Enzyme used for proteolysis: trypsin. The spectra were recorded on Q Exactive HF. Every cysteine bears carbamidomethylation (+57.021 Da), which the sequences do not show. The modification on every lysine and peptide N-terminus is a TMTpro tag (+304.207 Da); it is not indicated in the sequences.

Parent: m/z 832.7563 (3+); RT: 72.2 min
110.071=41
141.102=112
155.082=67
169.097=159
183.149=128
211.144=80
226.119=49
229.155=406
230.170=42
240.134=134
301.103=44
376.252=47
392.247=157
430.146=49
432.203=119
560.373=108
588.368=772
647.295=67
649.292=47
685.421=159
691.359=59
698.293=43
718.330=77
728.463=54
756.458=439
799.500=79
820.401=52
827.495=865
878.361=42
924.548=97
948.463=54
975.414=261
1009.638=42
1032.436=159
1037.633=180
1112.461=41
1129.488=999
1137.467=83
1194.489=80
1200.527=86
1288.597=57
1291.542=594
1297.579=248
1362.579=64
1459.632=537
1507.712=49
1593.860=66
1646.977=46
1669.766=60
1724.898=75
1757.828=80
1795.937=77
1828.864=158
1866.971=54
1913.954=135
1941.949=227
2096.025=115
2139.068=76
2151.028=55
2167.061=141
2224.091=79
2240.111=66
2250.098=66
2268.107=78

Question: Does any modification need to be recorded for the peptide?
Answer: None to report.

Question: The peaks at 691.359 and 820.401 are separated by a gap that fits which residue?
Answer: Measured gap 129.042 versus residue mass 129.043: a match to glutamate (E).

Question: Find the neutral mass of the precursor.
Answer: Take the m/z, subtract 1.00728, multiply what remains by 3, and you get 2495.247 Da.

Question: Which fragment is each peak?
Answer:
m/z 229.155: y2 +PL
m/z 376.252: b1 +A
m/z 691.359: b4 +GEE
m/z 820.401: b5 +E
m/z 948.463: b6 +Q
m/z 1288.597: b9 +QPD
m/z 1757.828: b13
m/z 1828.864: b14 +A
m/z 1941.949: b15 +L
m/z 2096.025: b17 +PG
m/z 2167.061: b18 +A
m/z 2268.107: b19 +T
m/z 211.144: y2-H2O
m/z 2250.098: b19-H2O
m/z 1913.954: a15
m/z 2139.068: a18
m/z 2240.111: a19

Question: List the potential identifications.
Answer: AGEEEQQPDSRPEALPGATPL
Certainty: 0.99

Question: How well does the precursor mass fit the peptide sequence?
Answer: The m/z calculates to 832.7561, so the error is +0.2 ppm.